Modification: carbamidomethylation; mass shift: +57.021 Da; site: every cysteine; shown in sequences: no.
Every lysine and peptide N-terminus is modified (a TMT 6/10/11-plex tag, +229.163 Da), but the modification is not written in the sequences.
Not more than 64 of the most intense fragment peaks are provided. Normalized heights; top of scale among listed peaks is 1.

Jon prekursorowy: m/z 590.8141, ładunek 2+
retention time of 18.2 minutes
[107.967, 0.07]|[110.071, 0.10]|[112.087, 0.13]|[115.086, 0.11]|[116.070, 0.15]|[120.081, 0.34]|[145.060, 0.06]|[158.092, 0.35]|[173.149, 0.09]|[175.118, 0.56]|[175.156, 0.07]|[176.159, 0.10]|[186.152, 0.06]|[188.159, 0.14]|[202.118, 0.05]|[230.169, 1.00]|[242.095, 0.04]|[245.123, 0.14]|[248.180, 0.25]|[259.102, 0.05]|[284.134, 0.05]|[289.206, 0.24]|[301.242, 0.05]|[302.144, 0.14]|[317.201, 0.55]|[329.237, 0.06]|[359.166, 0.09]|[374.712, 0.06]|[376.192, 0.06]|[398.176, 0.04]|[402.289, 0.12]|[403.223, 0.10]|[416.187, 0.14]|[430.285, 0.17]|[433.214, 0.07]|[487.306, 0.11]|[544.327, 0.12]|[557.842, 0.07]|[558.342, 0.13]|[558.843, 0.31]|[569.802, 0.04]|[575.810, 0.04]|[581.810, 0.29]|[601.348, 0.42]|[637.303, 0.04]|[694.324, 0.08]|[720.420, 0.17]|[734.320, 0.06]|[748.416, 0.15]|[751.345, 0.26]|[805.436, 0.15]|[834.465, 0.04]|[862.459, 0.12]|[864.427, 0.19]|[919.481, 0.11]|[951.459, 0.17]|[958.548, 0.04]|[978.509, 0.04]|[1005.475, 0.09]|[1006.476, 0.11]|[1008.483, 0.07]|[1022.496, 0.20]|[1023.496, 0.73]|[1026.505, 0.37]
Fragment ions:
* 175.118 = y1
* 694.324 = y5
* 751.345 = y6
* 864.427 = y7
* 317.201 = b1
* 430.285 = b2
* 487.306 = b3
* 919.481 = b6
* 158.092 = y1-NH3
* 245.123 = y2-NH3
* 734.320 = y6-NH3
* 289.206 = a1
* 402.289 = a2
* 581.810 = precursor-H2O^2+
* 112.087 = imm(R-NH3)
* 230.169 = intact tag
Possible peptides:
#1 SLGWM(ox)VSR: fairly high, 90%
PTMs: oxidation on M5; Chemical formula: C49[13C]4H86N13[15N]O14S; Calculated mass: 1179.6273 Da; Precursor mass error: -11.6 ppm; Intensity explained: 41%; Bonds covered: 5 of 7; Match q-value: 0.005; Neutral mass: 1179.614 Da

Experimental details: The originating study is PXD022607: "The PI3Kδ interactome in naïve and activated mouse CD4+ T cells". The sample was prepared from Mus musculus. Sample details: material: CD4+ T cell blasts; extract: streptavidin affinity purification; mixed: p110δ-AviTag vs control pull-down, unstimulated vs TCR-stimulated. Digestion was done with trypsin. Note that the data were acquired on Q Exactive Plus with HCD fragmentation.